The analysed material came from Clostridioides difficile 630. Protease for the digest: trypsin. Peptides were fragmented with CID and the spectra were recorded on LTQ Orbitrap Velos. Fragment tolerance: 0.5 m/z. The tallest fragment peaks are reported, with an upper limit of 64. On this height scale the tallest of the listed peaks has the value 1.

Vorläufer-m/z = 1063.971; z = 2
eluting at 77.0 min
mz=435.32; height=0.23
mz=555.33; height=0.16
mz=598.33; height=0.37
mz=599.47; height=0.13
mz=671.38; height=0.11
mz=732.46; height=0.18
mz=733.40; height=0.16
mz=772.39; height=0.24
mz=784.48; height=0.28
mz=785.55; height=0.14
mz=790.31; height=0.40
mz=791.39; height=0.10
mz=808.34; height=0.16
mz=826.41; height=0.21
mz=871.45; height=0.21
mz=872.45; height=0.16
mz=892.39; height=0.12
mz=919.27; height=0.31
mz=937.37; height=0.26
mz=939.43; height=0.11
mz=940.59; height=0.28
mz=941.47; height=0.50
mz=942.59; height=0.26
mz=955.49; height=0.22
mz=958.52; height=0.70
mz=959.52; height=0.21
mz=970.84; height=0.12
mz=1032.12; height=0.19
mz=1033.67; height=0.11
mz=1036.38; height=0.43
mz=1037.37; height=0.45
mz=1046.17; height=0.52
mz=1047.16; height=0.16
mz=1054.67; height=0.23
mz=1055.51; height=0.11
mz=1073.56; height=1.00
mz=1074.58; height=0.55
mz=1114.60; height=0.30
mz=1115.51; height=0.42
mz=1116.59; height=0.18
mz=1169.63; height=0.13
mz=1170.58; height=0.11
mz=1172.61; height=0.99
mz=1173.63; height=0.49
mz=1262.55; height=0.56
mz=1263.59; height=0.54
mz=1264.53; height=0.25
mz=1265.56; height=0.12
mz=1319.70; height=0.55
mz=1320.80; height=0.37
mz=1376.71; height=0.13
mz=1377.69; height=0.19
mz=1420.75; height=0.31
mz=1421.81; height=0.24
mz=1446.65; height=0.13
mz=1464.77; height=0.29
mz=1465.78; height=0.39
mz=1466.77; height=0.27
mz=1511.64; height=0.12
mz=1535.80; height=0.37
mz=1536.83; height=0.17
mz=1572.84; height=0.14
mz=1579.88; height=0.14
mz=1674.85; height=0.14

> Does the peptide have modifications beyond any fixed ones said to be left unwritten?
Yes, specifically oxidation on M5.

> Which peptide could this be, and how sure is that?
EVDTM[Oxidation]DTFVDSSWYFLR
Conf.: confident, 99%

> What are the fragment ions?
y3+ +FLR	435.32
y4+ +Y	598.33
y5+ +W	784.48
y6+ +S	871.45
y7+ +S	958.52
y8+ +D	1073.56
y9+ +V	1172.61
y10+ +F	1319.70
y11+ +T	1420.75
y12+ +D	1535.80
y14++ +TM[Oxidation]	892.39
b7+	808.34
b8+ +F	955.49
b10+ +VD	1169.63
y7-H2O+	940.59
b7-H2O+	790.31
b8-H2O+	937.37
b13-H2O+	1511.64
y4+ M+1	599.47
y5+ M+1	785.55
b7-H2O+ M+1	791.39
y7+ M+1	959.52
y8+ M+1	1074.58
b10+ M+1	1170.58
y9+ M+1	1173.63
y10+ M+1	1320.80
y11+ M+1	1421.81
y12+ M+1	1536.83

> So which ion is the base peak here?
m/z 1073.56 corresponds to y8+, i.e. the last 8 residues (DSSWYFLR), charge 1+.